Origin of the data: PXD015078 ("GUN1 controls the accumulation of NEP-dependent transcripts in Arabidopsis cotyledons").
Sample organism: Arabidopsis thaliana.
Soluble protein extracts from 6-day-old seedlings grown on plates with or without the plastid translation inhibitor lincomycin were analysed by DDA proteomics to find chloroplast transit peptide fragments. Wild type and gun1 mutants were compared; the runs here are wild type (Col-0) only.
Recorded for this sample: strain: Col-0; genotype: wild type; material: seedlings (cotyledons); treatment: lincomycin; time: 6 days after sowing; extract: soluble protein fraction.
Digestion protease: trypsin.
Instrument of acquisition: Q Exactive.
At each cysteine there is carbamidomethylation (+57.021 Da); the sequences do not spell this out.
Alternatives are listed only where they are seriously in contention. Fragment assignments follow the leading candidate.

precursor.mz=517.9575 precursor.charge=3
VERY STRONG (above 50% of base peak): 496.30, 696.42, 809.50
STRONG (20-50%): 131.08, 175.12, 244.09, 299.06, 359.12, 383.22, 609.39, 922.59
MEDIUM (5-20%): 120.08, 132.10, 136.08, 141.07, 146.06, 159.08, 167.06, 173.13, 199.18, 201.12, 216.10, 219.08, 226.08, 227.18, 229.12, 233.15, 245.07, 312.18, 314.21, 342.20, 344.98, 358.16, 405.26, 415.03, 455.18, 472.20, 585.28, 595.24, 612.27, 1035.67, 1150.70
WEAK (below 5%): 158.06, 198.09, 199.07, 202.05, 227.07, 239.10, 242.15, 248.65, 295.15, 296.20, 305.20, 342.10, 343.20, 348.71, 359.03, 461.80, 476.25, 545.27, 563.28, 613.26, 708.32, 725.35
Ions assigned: {"175.12": "y1", "312.18": "y2", "383.22": "y3", "496.30": "y4", "248.65": "y4++", "609.39": "y5", "305.20": "y5++", "696.42": "y6", "348.71": "y6++", "809.50": "y7", "405.26": "y7++", "922.59": "y8", "461.80": "y8++", "1035.67": "y9", "1150.70": "y10", "159.08": "b2", "295.15": "y2-NH3", "141.07": "b2-H2O", "612.27": "b6-H2O", "725.35": "b7-H2O", "131.08": "a2", "173.13": "IS-CO internal", "198.09": "TN-H2O internal", "199.18": "LI-CO internal", "201.12": "IS internal", "216.10": "TN internal", "226.08": "NE-H2O internal", "227.18": "LI internal", "229.12": "DL internal", "244.09": "NE internal", "296.20": "IIS-H2O internal", "314.21": "IIS internal", "342.20": "DLI internal", "358.16": "EDL internal", "359.12": "NED internal", "472.20": "NEDL internal"}
Assignment: GTNEDLIISILAHR, probability 99%
Modifications: none
Molecular formula: C67H114N20O22
Theoretical neutral mass: 1550.8417 Da
Precursor error: +5.8 ppm
Intensity explained: 77%
From protein: Annexin D1 (ANN1, Q9SYT0)
Observed mass: 1550.851 Da